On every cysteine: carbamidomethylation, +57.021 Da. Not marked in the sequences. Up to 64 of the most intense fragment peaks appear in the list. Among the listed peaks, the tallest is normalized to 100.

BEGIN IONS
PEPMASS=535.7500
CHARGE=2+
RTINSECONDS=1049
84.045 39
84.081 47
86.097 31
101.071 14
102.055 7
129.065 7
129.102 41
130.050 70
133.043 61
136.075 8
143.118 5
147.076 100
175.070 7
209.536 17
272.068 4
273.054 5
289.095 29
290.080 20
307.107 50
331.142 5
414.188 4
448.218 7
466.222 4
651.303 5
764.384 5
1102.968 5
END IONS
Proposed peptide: SSKYQGLCQ
Posterior probability: 99%
Chemical formula: C44H71N13O16S
Error: -0.7 ppm
Explained intensity: 85%
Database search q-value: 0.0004
Stretches of unproven order: K3-Y4, Q5-G6
Peak assignments:
84.045: imm(Q-NH3)
84.081: imm(K-NH3)
86.097: imm(L/I)
101.071: imm(Q)
129.065: y1-H2O
130.050: y1-NH3
133.043: imm(C(cam))
136.075: imm(Y)
147.076: y1
175.070: b2
289.095: y2-H2O
290.080: y2-NH3
307.107: y2
331.142: internal GLC
448.218: b4-H2O
466.222: b4
651.303: b6
764.384: b7

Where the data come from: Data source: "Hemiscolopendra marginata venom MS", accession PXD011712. Material from Hemiscolopendra marginata was analysed. Sample conditions: material: whole venom; treatment: spiked with E. coli protein standards. The peptides come from proteins digested with trypsin. The instrument was Q Exactive.